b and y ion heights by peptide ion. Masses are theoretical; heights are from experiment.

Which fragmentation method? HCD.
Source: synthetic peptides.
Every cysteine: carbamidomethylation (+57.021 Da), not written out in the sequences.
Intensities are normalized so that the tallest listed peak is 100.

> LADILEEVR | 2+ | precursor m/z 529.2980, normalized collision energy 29
#1 (175.12;22) y1+
#2 (185.13;57) b2+
#3 (274.19;11) y2+
#4 (300.16;73) b3+
#5 (403.23;13) y3+
#6 (413.24;22) b4+
#7 (472.76;4) y8++
#8 (532.27;52) y4+
#9 (645.36;90) y5+
#10 (655.37;6) b6+
#11 (758.44;29) y6+
#12 (873.47;100) y7+
#13 (944.50;28) y8+

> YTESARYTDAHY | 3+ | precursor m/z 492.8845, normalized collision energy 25
#1 (182.08;23) y1+
#2 (265.12;14) b2+
#3 (319.14;3) y2+
#4 (390.18;7) y3+
#5 (498.73;5) y8++
#6 (542.25;16) y9++
#7 (606.77;100) y10++
#8 (648.29;8) b11++
#9 (657.29;93) y11++
#10 (871.39;7) b7+

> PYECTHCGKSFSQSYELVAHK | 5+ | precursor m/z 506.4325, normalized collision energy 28
#1 (147.11;14) y1+
#2 (227.64;11) y4++
#3 (261.12;17) b2+
#4 (284.17;35) y2+
#5 (348.71;6) y6++
#6 (355.21;88) y3+
#7 (454.28;100) y4+
#8 (528.22;10) b13+++
#9 (557.23;30) b14+++
#10 (567.36;60) y5+
#11 (611.58;19) b15+++
#12 (654.60;46) b16+++
#13 (692.29;14) b17+++
#14 (696.40;36) y6+
#15 (791.82;14) b13++
#16 (835.34;23) b14++
#17 (981.39;20) b16++

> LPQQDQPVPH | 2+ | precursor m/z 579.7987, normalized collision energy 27
#1 (156.08;12) y1+
#2 (211.14;5) b2+
#3 (253.13;100) y2+
#4 (339.20;2) b3+
#5 (352.20;2) y3+
#6 (449.25;11) y4+
#7 (467.26;4) b4+
#8 (474.73;4) y8++
#9 (523.26;76) y9++
#10 (577.31;4) y5+
#11 (582.29;10) b5+
#12 (692.34;6) y6+
#13 (710.35;17) b6+
#14 (807.40;2) b7+
#15 (820.39;8) y7+
#16 (906.47;42) b8+
#17 (948.45;7) y8+
#18 (1003.52;1) b9+
#19 (1045.51;3) y9+